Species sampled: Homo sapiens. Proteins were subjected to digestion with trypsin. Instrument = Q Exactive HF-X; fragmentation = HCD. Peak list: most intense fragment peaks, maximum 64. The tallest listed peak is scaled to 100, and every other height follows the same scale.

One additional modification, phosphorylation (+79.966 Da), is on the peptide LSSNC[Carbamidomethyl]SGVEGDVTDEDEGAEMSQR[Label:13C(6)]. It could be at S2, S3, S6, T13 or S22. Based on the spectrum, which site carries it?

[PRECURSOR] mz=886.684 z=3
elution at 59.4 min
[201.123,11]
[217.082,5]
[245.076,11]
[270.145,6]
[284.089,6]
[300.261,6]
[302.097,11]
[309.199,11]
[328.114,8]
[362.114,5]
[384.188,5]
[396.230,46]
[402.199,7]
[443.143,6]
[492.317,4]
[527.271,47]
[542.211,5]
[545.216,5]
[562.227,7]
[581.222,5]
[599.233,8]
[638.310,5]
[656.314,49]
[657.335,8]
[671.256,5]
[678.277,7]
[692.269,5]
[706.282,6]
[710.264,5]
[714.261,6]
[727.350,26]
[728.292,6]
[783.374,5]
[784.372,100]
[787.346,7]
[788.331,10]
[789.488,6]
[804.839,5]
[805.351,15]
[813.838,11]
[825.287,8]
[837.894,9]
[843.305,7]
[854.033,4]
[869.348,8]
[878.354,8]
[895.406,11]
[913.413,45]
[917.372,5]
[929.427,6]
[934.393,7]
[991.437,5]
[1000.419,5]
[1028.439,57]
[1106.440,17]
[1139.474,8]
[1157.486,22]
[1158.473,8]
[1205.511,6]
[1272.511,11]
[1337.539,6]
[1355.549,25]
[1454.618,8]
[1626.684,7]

The fragment evidence, b8 at 805.351, b9 at 934.393 and b11 at 1106.440, agrees with T13 but not with S6. T13 fits y5 at 656.314, y7 at 784.372 and y9 at 1028.439; the alternative, S22, fails to. Modification at T13 explains b8 at 805.351, b9 at 934.393 and b11 at 1106.440; modification at S3 does not. Localized to T13: LSSNC[Carbamidomethyl]SGVEGDVT[Phospho]DEDEGAEMSQR[Label:13C(6)].

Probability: 0.99
Peak labels: b2 201.123, int. DE-CO 217.082, int. DE 245.076, b3-H2O 270.145, int. EGD-H2O 284.089, int. EGD 302.097, y2 309.199, int. SNC[Carbamidomethyl] 362.114, b4-H2O 384.188, y3 396.230, b4 402.199, y4 527.271, b5 562.227, y5 656.314, y12-H3PO4^2+ 678.277, b7 706.282, y6 727.350, y7 784.372, b8-H2O 787.346, b8-NH3 788.331, b8 805.351, y15-H3PO4^2+ 813.838, y16-H3PO4^2+ 878.354, y8-H2O 895.406, y8 913.413, b9-NH3 917.372, b9 934.393, y9 1028.439, b11 1106.440, y10-H2O 1139.474, y10 1157.486, b12 1205.511, y11 1272.511, y12-H3PO4 1355.549, y13-H3PO4 1454.618